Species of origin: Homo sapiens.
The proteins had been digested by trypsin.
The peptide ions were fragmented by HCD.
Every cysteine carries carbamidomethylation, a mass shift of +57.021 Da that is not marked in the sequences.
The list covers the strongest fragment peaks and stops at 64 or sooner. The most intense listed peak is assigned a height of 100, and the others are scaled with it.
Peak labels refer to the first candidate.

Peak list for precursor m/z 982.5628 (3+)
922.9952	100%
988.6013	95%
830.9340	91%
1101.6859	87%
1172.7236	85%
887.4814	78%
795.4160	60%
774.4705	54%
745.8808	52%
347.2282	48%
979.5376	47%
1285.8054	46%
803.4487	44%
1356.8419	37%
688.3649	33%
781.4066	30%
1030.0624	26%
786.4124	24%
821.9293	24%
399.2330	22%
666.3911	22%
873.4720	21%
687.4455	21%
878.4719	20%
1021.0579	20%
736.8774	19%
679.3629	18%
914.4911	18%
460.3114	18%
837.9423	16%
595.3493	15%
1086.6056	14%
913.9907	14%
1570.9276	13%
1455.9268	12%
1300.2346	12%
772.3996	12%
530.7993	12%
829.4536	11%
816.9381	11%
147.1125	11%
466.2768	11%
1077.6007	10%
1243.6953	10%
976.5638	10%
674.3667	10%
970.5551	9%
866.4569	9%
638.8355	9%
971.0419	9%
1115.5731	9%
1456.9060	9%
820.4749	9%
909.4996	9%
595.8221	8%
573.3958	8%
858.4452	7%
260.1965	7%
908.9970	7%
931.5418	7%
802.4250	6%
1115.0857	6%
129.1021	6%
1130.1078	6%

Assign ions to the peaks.
147.1125 y1
260.1965 y2
347.2282 y3
460.3114 y4
573.3958 y5
687.4455 y6
774.4705 y7
988.6013 y9
1101.6859 y10
1172.7236 y11
1285.8054 y12
1356.8419 y13
1570.9276 y15
399.2330 b3
595.3493 b5
666.3911 b6
803.4487 b7
931.5418 b8
466.2768 b8++
530.7993 b9++
638.8355 b11++
688.3649 b12++
745.8808 b13++
795.4160 b14++
830.9340 b15++
887.4814 b16++
922.9952 b17++
979.5376 b18++
1030.0624 b19++
1086.6056 b20++
1130.1078 b21++
1300.2346 b24++
129.1021 y1-H2O
679.3629 b12-H2O++
736.8774 b13-H2O++
821.9293 b15-H2O++
878.4719 b16-H2O++
913.9907 b17-H2O++
914.4911 b17-NH3++
1021.0579 b19-H2O++
1077.6007 b20-H2O++
976.5638 parent-H2O+++

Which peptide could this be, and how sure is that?
- ELRPVAHKEESVDVALALTLSNLISLK [very high, 99%]